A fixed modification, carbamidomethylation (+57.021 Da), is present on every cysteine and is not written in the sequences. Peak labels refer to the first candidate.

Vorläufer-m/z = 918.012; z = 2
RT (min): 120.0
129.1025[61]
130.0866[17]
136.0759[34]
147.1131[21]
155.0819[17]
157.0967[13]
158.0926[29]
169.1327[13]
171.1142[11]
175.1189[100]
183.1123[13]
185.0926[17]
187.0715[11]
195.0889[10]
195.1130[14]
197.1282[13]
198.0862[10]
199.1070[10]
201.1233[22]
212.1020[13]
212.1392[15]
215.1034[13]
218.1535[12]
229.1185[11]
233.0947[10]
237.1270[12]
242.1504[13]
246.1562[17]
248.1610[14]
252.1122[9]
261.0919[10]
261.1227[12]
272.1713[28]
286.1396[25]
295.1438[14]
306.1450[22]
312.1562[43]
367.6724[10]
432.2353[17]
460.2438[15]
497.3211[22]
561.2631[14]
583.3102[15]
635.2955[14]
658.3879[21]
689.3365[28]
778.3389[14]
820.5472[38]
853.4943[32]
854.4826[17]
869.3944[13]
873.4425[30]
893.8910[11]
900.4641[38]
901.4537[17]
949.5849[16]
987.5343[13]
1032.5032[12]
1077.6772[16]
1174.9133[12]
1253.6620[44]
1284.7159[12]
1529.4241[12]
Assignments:
  175.12 y1 +R
  272.17 y2 +P
  497.32 y4 +PK
  820.55 y7 +PIL
  949.58 y8 +E
  1077.68 y9 +K
  853.49 y15++
  261.09 b2 +EM
  158.09 y1-NH3
  869.39 b8-NH3
  233.09 a2
  312.16 internal PVD
First choice: EMSPVDVKEPILPKPR (99%)
Mods: none
Formula: C82H139N21O24S
Calculated monoisotopic mass: 1834.0023 Da
Intensity explained: 29%
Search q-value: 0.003
Protein: RIB72 protein (CHLRE_02g091700v5, Q8LKK4)
Precursor neutral mass: 1834.009 Da
Cleavage: one end was not made by the enzyme

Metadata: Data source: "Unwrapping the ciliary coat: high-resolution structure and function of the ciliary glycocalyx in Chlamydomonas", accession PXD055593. Organism: Chlamydomonas reinhardtii. Sample conditions: strain: M32; genotype: wild type; material: isolated cilia. The enzyme used for digestion was trypsin. Setup: Q Exactive HF, HCD.